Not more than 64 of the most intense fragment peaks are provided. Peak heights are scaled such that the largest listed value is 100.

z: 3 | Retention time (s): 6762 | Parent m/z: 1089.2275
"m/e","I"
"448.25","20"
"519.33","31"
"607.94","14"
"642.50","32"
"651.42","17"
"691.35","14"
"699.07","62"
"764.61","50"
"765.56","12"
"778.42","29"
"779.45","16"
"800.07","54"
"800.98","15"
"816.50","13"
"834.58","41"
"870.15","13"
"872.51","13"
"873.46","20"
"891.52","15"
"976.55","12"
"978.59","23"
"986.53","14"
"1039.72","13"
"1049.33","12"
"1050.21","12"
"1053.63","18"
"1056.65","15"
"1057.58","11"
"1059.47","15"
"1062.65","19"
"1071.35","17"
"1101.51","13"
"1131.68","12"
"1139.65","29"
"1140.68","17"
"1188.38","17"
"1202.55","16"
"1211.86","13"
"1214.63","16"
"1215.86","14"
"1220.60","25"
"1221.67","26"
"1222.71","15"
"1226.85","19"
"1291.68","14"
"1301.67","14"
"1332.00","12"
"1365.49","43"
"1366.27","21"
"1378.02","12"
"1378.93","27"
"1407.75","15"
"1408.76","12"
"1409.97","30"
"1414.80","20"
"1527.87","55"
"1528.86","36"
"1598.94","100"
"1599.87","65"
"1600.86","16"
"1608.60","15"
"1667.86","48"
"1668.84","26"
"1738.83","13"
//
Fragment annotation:
- 448.25: y3
- 519.33: y4
- 691.35: y6
- 764.61: b10(2+)
- 778.42: y7
- 779.45: y7 isotope
- 800.07: b11(2+)
- 834.58: y15(2+)
- 870.15: y16(2+)
- 873.46: b4
- 891.52: y8
- 978.59: y9
- 986.53: b5
- 1101.51: b6
- 1131.68: y21-H2O(2+)
- 1188.38: b18(2+) or y22-H2O(2+)
- 1214.63: b7
- 1221.67: y11
- 1222.71: y11 isotope
- 1301.67: b8
- 1365.49: b22-H2O(2+)
- 1407.75: y13
- 1408.76: y13 isotope
- 1409.97: b23(2+)
- 1414.80: b9
- 1527.87: b10
- 1528.86: b10 isotope
- 1598.94: b11
- 1599.87: b11 isotope
- 1667.86: y15
- 1668.84: y15 isotope
- 1738.83: y16
Candidates, best first:
* [+304.2071]-EFYELDLSLLAPYSVDQSLSTAAC[+57.0215]LR | 99%
Modified residues: a TMTpro tag on the N-terminus and carbamidomethylation on C24
Chemical formula: C140[13C]7H230N32[15N]2O47S
Mass error: +1.8 ppm
Backbone bonds with an ion: 16 of 25
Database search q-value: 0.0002
Protein: MAD2L1-binding protein (MAD2L1BP, Q15013)
Taxon: Homo sapiens
Measured neutral mass: 3264.661 Da

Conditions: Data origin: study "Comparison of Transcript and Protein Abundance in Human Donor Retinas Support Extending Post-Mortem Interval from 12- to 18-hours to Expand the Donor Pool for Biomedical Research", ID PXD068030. The material is from Homo sapiens. For digestion, trypsin was used. Fragmentation: CID; instrument: Orbitrap Eclipse. Expect fragment mass errors of up to 0.5 m/z.